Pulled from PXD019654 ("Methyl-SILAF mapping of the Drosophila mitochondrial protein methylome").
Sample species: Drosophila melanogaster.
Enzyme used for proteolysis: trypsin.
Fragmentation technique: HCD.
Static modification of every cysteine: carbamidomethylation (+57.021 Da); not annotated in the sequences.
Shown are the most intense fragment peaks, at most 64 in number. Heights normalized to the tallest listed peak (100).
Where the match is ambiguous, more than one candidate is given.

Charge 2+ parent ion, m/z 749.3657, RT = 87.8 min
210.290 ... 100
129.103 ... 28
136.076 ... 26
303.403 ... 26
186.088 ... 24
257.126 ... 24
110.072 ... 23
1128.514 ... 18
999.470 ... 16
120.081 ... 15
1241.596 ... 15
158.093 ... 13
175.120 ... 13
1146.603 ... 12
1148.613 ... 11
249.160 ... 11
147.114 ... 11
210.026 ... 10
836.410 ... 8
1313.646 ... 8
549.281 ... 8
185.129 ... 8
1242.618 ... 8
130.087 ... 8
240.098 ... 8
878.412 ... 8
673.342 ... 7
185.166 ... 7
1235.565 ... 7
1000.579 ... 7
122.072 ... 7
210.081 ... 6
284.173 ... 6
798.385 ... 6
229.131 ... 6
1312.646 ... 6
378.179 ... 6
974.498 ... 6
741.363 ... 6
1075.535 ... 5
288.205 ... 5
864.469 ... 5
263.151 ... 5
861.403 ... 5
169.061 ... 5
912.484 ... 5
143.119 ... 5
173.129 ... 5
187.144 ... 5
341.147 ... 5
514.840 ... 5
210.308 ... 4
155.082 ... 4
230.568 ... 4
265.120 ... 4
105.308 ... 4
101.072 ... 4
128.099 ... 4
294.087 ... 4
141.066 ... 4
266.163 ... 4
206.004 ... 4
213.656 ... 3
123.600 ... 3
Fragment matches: 147.114: y1 +K | 284.173: y2 +H | 673.342: y5 +NQF | 836.410: y6 +Y | 999.470: y7 +Y | 1128.514: y8 +E | 1241.596: y9 +L | 1312.646: y10 +A | 186.088: b2 +NA | 257.126: b3 +A | 129.103: y1-H2O | 130.087: y1-NH3 | 266.163: y2-H2O | 169.061: b2-NH3 | 240.098: b3-NH3 | 158.093: a2 | 229.131: a3 | 101.072: Imm-Q | 110.072: Imm-H | 120.081: Imm-F | 136.076: Imm-Y | 1313.646: y10 iso1
Best hit: NAALEYYNQFHK, 99%
Molecular formula: C69H96N18O20
Theoretical neutral mass: 1496.7048 Da
Precursor mass error: +8.0 ppm
Share of listed intensity explained: 43%
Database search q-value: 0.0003
Protein match: AT01533p (Tmem214, Q9VKM7)
Location: 657-668
Species: Drosophila melanogaster
Residues whose order the peaks leave open: N1-A2, N8-F10